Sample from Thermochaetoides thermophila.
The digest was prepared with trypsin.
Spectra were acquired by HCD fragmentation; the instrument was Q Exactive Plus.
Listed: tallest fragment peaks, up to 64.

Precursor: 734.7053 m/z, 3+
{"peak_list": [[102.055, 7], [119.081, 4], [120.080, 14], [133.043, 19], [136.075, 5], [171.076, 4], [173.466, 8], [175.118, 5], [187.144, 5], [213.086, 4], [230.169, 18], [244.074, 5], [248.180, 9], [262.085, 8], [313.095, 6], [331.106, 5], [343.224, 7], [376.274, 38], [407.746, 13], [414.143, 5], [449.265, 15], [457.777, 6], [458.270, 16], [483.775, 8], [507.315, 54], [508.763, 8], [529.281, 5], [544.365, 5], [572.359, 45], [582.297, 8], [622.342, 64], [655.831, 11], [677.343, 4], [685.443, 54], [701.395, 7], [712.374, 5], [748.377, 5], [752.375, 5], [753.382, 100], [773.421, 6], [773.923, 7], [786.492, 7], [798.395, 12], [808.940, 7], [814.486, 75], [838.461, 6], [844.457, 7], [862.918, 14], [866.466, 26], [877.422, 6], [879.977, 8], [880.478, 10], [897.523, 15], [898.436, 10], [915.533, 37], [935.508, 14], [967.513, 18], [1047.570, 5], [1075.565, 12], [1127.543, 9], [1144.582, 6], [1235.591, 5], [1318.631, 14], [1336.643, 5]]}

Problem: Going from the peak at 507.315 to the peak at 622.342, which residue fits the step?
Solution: Between the peaks lies a gap of 115.027, matching aspartate (D), for which the residue mass is 115.027.

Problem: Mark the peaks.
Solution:
* 102.055 = imm(E)
* 133.043 = imm(C(cam))
* 230.169 = intact tag
* 244.074 = internal TC[Carbamidomethyl]-H2O
* 262.085 = internal TC[Carbamidomethyl]
* 376.274 = y1
* 507.315 = y2
* 544.365 = a4
* 572.359 = b4
* 622.342 = y3
* 685.443 = b5
* 753.382 = y4
* 786.492 = a6
* 814.486 = b6
* 866.466 = y5
* 897.523 = b7-H2O
* 915.533 = b7
* 967.513 = y6
* 1047.570 = a8
* 1075.565 = b8
* 1127.543 = y7
* 1235.591 = b9
* 1318.631 = b10-H2O
* 1336.643 = b10

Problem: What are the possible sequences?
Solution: [TMT6plex]-AGTLLETC[Carbamidomethyl]C[Carbamidomethyl]TIMDMK[TMT6plex] (high)

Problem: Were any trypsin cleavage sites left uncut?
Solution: None present.

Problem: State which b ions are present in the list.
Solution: b4, b5, b6, b7, b8, b9 and b10.